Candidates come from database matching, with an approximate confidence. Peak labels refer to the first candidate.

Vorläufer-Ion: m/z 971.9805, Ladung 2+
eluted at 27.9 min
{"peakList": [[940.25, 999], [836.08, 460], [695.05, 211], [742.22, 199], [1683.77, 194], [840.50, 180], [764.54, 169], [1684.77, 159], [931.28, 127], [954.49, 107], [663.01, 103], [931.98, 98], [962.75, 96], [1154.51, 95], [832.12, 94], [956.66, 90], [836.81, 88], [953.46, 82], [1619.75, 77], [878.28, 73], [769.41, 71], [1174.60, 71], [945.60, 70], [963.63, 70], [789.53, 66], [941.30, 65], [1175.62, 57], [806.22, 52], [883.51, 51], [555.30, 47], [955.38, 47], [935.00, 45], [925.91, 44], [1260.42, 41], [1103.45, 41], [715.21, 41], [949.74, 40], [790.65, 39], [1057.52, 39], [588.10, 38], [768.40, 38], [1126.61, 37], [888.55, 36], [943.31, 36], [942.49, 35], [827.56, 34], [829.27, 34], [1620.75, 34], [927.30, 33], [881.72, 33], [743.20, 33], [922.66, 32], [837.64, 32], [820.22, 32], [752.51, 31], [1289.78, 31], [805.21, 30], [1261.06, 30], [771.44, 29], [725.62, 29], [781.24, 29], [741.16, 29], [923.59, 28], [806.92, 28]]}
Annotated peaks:
789.53	y7
945.60	y8
1289.78	y11
695.05	y12(2+)
752.51	y13(2+)
555.30	b6
768.40	b8
1154.51	b11
1683.77	b16
771.44	y7-18
1057.52	y9-17
1126.61	a11
962.75	p-18(2+)
790.65	y7+i
1684.77	b16+i
Putative peptide: [-17.0265]-QATVGDVNTERPGM[+15.9949]LDLK - 90%
Modifications: cyclisation to pyroglutamate on the N-terminus and oxidation on M14; Molecular formula: C81H135N23O30S; Monoisotopic mass: 1941.9466 Da; Error: -0.1 ppm; Intensity explained: 21%; Backbone bonds with an ion: 7 of 17; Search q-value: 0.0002; Taxon: Equus caballus; Observed mass: 1941.946 Da; Residues the ladder does not order: Q1-G5, T9-E10, P12-D16, L17-K18

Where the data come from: The material is from Equus caballus. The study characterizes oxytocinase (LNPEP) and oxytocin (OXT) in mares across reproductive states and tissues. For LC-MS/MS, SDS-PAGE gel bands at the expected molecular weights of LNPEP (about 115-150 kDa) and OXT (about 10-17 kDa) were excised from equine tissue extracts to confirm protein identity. The protein sample was treated with trypsin for digestion. Instrument: Orbitrap Fusion. Fragment masses are of low resolution, good to about 0.5 m/z.